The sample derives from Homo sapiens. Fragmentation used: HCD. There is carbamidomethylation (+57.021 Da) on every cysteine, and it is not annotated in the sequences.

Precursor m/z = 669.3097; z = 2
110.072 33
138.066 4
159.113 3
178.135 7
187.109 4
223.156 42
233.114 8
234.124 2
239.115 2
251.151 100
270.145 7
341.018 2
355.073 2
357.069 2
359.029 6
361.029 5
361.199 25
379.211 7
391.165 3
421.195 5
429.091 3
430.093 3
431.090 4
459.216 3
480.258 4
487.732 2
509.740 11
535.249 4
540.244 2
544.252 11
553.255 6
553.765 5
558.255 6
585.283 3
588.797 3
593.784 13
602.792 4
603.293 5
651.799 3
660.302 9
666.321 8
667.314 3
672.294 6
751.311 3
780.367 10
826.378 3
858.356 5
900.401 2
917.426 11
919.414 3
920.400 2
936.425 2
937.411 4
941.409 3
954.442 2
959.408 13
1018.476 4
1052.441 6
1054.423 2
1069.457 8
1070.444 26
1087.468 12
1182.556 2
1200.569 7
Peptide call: HLQTGENHTSVD
Estimated probability: 0.99
Mods: none | Molecular formula: C54H84N18O22 | Monoisotopic mass: 1336.6008 Da | Precursor error: +3.1 ppm | Share of listed intensity explained: 81% | Backbone bonds with an ion: 10 of 11 | Protein's organism: Homo sapiens | Neutral mass: 1336.605 Da | Order not shown by the fragments: G5-E6
Ions assigned: {"110.072": "imm(H)", "159.113": "int. SV-CO", "187.109": "int. SV", "223.156": "a2", "233.114": "y2", "239.115": "int. HT", "251.151": "b2", "361.199": "b3-H2O", "379.211": "b3", "421.195": "y4", "459.216": "b8++", "480.258": "b4", "509.740": "b9++", "540.244": "y5-H2O", "544.252": "b10-H2O++", "553.255": "b10++", "558.255": "y5", "593.784": "b11-H2O++", "602.792": "b11++", "603.293": "b11++ isotope", "660.302": "precursor-H2O++", "666.321": "b6", "672.294": "y6", "780.367": "b7", "858.356": "y8", "900.401": "b8-NH3", "917.426": "b8", "941.409": "y9-H2O", "959.408": "y9", "1018.476": "b9", "1069.457": "y10-H2O", "1070.444": "y10-NH3", "1087.468": "y10", "1182.556": "y11-H2O", "1200.569": "y11"}